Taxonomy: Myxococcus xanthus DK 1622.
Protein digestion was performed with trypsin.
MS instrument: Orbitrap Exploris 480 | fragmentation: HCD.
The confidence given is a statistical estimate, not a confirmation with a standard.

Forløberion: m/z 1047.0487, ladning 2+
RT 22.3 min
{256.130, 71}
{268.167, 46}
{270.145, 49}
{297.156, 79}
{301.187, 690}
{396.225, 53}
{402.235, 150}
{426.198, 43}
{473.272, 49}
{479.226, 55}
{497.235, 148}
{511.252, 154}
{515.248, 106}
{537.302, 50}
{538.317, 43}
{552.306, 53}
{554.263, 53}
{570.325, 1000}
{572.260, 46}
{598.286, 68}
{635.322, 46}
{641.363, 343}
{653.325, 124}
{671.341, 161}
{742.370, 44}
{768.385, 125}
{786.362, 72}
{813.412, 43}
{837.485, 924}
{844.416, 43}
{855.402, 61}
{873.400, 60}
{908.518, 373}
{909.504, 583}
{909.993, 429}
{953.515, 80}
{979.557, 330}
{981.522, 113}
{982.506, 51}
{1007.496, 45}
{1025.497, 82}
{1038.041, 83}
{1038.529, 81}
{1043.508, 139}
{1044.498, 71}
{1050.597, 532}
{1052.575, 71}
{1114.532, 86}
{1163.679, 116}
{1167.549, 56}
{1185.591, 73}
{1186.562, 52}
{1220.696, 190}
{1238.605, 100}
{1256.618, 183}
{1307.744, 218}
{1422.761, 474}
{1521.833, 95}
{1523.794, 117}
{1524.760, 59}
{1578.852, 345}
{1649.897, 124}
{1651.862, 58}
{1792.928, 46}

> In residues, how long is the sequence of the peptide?
Residue count: 24.

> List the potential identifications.
1. TSSPAAGVDSGIAAAPVAPATPGK 99%

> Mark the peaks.
301.187: y3+
402.235: y4+
473.272: y5+
570.325: y6+
641.363: y7+
837.485: y9+
908.518: y10+
979.557: y11+
1050.597: y12+
1163.679: y13+
1220.696: y14+
1307.744: y15+
1422.761: y16+
1521.833: y17+
1578.852: y18+
1649.897: y19+
909.504: y21++
515.248: b6+
572.260: b7+
671.341: b8+
786.362: b9+
873.400: b10+
1043.508: b12+
1114.532: b13+
1185.591: b14+
1256.618: b15+
1523.794: b18+
1792.928: b21+
552.306: y6-H2O+
426.198: b5-H2O+
497.235: b6-H2O+
554.263: b7-H2O+
653.325: b8-H2O+
1025.497: b12-H2O+
1167.549: b14-H2O+
1238.605: b15-H2O+
1038.041: precursor-H2O++
1038.529: precursor-NH3++
256.130: internal-SPA
268.167: internal-APV
270.145: internal-PAT
297.156: internal-PAAG
396.225: internal-PAAGV
511.252: internal-PAAGVD
537.302: internal-PVAPAT

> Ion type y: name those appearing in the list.
y3, y4, y5, y6, y7, y9, y10, y11, y12, y13, y14, y15, y16, y17, y18, y19 and y21.

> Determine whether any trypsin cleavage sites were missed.
The peptide contains none.

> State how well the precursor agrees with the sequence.
Calc. m/z 1047.0473, error +1.3 ppm.

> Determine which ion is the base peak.
The ion observed at m/z 570.325 is y6+. It represents the last 6 residues (PATPGK), charge 1+.